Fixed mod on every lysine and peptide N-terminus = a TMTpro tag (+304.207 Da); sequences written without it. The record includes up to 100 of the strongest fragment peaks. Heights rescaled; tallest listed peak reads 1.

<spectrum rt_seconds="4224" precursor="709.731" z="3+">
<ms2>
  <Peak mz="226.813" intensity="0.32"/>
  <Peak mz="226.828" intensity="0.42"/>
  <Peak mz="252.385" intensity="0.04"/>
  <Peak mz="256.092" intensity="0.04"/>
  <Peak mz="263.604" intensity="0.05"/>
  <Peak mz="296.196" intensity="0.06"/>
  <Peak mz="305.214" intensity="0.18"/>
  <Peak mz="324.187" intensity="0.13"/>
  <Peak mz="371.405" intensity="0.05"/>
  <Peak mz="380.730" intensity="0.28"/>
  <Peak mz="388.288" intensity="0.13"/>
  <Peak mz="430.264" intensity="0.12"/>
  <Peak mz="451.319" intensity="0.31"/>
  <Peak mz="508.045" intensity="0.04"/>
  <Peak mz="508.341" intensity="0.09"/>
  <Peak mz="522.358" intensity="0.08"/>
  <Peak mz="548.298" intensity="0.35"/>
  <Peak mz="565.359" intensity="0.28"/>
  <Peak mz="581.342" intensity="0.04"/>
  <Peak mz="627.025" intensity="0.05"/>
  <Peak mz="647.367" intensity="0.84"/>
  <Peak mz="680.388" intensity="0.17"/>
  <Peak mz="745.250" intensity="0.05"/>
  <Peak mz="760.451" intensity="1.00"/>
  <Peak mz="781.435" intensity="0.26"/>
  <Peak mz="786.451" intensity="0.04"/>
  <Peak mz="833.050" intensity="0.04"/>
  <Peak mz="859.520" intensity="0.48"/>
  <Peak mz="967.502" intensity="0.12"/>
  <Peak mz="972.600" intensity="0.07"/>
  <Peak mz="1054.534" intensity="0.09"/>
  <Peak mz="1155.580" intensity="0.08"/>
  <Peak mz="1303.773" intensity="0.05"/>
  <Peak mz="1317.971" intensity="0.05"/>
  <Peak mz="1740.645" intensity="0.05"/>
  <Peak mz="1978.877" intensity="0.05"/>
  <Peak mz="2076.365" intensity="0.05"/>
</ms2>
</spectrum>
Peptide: GADVLVLTSGQ(deam)TDNK - strong, 95%
Share of listed intensity explained: 65%
Bonds covered: 11 of 14
Precursor neutral mass: 2126.171 Da
Interpreted peaks:
451.319,y1+
565.359,y2+
680.388,y3+
781.435,y4+
967.502,y6+
1054.534,y7+
1155.580,y8+
548.298,b3+
647.367,b4+
760.451,b5+
859.520,b6+
972.600,b7+
305.214,intact tag

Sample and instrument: Cleavage enzyme: trypsin. Instrument: Orbitrap Fusion Lumos.